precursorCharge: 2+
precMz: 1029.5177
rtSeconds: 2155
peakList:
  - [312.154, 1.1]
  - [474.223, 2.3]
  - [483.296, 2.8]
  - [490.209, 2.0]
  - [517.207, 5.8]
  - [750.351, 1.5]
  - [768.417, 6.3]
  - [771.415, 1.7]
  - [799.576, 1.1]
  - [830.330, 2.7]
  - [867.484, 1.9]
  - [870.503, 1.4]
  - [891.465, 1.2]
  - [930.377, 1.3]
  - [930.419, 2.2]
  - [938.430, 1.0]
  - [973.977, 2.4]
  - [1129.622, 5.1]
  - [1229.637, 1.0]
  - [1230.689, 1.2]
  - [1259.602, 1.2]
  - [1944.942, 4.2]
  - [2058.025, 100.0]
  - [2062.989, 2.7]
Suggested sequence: LC(cam)GGEPSEVVYVGEVPAAPK - 0.90
Formula: C91H144N22O30S | Precursor mass error: +3.4 ppm | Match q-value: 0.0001 | Source protein: Phenylalanine--tRNA ligase beta subunit (pheT, Q9A9E5) | Position in protein: 387-406 | Species: Caulobacter vibrioides | Neutral mass: 2057.021 Da | Cleavage: one end was not made by the enzyme | Order not fixed by the main ion series: C2-E5, P6-E8, V10-Y11, G13-V15, P16-K20
Ions assigned:
y5	483.296
y8	768.417
y9	867.484
y11	1129.622
y15(2+)	771.415
y19	1944.942
b5	517.207
b8	830.330
parent	2058.025

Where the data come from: Organism(s): Caulobacter vibrioides NA1000. The sample: strain: NA1000; medium: PYE. The protease here was trypsin. The measurements were made on timsTOF Pro.